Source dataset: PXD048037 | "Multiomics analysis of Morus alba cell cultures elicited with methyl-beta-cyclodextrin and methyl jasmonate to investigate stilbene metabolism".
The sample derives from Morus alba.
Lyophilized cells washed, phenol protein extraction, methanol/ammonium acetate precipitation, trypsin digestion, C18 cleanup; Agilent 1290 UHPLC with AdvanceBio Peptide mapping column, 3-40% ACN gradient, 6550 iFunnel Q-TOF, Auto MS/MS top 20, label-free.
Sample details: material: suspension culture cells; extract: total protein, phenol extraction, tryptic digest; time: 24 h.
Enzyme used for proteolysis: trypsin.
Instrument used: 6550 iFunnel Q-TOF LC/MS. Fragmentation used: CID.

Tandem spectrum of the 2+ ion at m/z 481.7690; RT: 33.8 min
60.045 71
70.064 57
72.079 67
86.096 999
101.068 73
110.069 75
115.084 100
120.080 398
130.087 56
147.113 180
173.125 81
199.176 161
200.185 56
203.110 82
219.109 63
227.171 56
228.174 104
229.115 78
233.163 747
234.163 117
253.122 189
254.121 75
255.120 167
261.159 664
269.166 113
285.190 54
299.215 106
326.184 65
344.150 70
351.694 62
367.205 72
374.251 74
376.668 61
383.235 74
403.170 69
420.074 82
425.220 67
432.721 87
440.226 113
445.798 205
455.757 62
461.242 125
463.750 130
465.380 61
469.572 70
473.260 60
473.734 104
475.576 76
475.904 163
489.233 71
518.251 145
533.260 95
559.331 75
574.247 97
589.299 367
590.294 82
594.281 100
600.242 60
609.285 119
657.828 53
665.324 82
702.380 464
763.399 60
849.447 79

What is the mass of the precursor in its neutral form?
Neutral mass = 2 × (m/z − 1.00728) = 961.523 Da.

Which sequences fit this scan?
1. LFLANQEK [probable, 95%]

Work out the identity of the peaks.
86.096 [immonium L/I], 120.080 [immonium F], 130.087 [y1-17], 147.113 [y1], 233.163 [a2], 261.159 [b2], 351.694 [y6^2], 374.251 [b3], 425.220 [y7^2], 473.260 [prec-17^2], 518.251 [y4], 559.331 [b5], 589.299 [y5], 702.380 [y6], 849.447 [y7]

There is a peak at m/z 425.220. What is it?
m/z 425.220 is assigned as y7^2, that is, the last 7 residues (FLANQEK), charge 2+.

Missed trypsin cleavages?
Count: 0.